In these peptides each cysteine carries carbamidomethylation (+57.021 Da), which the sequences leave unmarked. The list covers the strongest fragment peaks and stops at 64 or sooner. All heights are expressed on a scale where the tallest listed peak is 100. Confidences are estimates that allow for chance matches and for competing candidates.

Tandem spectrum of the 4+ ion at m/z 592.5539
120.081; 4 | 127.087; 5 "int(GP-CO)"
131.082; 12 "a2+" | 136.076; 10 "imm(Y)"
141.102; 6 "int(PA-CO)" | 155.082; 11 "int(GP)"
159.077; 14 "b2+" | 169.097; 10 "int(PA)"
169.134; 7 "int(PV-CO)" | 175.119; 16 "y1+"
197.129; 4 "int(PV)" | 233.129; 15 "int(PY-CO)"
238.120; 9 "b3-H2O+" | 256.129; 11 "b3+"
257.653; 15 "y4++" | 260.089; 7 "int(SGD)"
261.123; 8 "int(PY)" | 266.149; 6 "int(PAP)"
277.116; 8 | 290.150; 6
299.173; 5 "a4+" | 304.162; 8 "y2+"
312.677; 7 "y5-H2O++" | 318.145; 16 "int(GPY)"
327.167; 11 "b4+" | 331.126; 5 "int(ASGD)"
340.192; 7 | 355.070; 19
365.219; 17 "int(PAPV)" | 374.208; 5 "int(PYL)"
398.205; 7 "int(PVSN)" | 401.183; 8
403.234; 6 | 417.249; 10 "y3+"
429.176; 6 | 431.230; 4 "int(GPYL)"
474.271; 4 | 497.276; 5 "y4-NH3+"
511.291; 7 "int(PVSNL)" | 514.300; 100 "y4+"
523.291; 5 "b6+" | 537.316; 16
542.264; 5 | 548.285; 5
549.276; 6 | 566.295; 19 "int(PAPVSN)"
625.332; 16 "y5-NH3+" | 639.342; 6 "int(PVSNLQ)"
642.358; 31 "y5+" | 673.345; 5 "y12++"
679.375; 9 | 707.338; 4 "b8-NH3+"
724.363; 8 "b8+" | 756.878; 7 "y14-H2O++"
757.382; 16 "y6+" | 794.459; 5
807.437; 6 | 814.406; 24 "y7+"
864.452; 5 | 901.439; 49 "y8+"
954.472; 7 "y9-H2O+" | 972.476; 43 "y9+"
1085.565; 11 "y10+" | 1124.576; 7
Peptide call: ASPAPVSNLQGPYLASGDQPLER
Estimated confidence: 99%
Alternative assignments: -
Mods: none
Monoisotopic mass: 2366.1866 Da
Precursor mass error: -0.1 ppm
Share of listed intensity explained: 83%
Cleavages seen: 16 of 22
Observed mass: 2366.186 Da
Stretches of unproven order: A1-S2, P5-V6, S7-N8, L9-G11, P12-Y13

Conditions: The specimen is from Homo sapiens. Peptide fragmentation: HCD.